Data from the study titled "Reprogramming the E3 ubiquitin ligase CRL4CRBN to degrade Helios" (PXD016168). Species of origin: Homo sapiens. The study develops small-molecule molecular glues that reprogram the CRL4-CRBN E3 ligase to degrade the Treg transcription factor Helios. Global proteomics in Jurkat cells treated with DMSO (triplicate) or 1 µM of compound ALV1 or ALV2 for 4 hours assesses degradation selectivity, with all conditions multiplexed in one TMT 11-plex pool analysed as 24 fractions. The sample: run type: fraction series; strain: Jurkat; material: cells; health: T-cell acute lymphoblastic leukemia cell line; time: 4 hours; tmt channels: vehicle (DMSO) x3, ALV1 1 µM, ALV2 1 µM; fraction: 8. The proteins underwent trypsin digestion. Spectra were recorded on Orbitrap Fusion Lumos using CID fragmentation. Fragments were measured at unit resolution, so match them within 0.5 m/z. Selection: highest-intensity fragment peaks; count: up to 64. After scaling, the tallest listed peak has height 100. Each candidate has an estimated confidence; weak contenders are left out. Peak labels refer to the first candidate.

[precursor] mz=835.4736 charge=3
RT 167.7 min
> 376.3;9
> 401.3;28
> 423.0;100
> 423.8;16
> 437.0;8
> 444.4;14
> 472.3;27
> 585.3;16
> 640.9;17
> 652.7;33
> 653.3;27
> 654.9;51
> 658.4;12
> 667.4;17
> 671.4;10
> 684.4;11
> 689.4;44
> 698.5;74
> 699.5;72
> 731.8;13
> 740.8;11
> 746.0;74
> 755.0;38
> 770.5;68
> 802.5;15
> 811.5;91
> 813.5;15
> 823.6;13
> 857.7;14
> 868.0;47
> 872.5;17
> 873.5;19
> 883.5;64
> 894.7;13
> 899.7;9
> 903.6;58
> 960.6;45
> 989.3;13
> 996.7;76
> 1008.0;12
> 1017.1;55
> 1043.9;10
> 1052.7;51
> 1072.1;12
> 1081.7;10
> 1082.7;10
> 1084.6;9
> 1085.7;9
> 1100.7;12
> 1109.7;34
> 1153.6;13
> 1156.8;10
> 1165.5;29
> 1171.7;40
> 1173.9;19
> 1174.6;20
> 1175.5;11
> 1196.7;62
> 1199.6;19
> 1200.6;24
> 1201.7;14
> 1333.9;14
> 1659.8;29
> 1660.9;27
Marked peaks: 401.3 y3 +PER, 472.3 y4 +A, 585.3 y5 +I, 770.5 y7 +AN, 883.5 y8 +I, 996.7 y9 +L, 1109.7 y10 +I, 1196.7 y11 +S, 1333.9 y12 +H, 667.4 y12^2+, 1081.7 y21^2+, 899.7 b6, 1100.7 b9 +GGS, 1171.7 b10 +A, 654.9 b11^2+ +H, 698.5 b12^2+ +S, 755.0 b13^2+ +I, 811.5 b14^2+ +L, 868.0 b15^2+ +I, 960.6 b17^2+ +AN, 1017.1 b18^2+ +I, 1052.7 b19^2+ +A, 1153.6 b10-18, 689.4 b12-18^2+, 802.5 b14-18^2+, 1156.8 b21-18^2+, 699.5 y6 or b4, 746.0 b13-18^2+ or y14^2+, 894.7 b16-18^2+ or y18-18^2+, 903.6 y18^2+ or b16^2+
Peptide candidates:
#1 (+229.16)-LLQDSLGGSAHSILIANIAPER: firm
Modifications: a TMT 6/10/11-plex tag on the N-terminus
Chemical formula: C107[13C]4H187N30[15N]O34
Theoretical neutral mass: 2503.3961 Da
Mass error: +1.1 ppm
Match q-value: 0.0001
Taxon: Homo sapiens